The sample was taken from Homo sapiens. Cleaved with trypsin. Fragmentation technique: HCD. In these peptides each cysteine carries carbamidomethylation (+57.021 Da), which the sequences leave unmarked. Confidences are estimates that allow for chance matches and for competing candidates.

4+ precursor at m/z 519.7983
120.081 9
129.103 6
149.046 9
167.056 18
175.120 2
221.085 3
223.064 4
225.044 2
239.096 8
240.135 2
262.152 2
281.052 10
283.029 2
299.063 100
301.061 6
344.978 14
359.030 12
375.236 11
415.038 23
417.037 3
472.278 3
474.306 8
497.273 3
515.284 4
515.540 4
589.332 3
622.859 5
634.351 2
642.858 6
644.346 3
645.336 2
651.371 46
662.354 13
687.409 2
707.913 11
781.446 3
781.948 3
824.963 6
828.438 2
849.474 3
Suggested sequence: KEGLSFLGGLRSKNDVLSR
Certainty: 0.99
Molecular formula: C90H154N28O28 | Theoretical neutral mass: 2075.1487 Da | Precursor error: +7.4 ppm | Intensity explained: 39% | Protein match: Rab11 family-interacting protein 1 (RAB11FIP1, Q6WKZ4) | Location: 296-314 | Protein's organism: Homo sapiens
Fragment ions:
m/z 175.120: y1
m/z 262.152: y2
m/z 375.236: y3
m/z 474.306: y4
m/z 589.332: y5
m/z 622.859: y11²⁺
m/z 651.371: y12²⁺
m/z 707.913: y13²⁺
m/z 472.278: y13³⁺
m/z 781.446: y14²⁺
m/z 824.963: y15²⁺
m/z 515.284: b5
m/z 662.354: b6
m/z 642.858: y12-NH3²⁺
m/z 240.135: b2-H2O
m/z 497.273: b5-H2O
m/z 644.346: b6-H2O
m/z 515.540: prec-NH3⁴⁺
m/z 120.081: immonium F
m/z 781.948: y14²⁺ isotope